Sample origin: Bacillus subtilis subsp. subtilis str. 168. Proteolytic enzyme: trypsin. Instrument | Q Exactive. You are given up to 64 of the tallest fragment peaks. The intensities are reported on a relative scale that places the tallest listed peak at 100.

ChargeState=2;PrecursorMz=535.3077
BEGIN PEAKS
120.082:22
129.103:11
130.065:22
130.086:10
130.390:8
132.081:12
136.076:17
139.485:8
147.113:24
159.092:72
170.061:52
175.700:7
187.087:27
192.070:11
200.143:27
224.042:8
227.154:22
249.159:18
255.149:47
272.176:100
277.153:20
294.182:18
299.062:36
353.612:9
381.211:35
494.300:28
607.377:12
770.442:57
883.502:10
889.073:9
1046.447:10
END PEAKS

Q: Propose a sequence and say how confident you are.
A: {"WIYILSFK": "very strong"}

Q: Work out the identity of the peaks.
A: 120.082: imm. F, 129.103: y1-H2O, 130.086: y1-NH3, 136.076: imm. Y, 147.113: y1, 159.092: imm. W, 272.176: a2, 277.153: y2-NH3, 294.182: y2, 381.211: y3, 494.300: y4, 607.377: y5, 770.442: y6

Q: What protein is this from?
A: Uncharacterized protein YuxH (yuxH, P14203), residues 274 to 281.

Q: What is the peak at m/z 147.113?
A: The ion observed at m/z 147.113 is y1. It represents the last residue (K), charge 1+.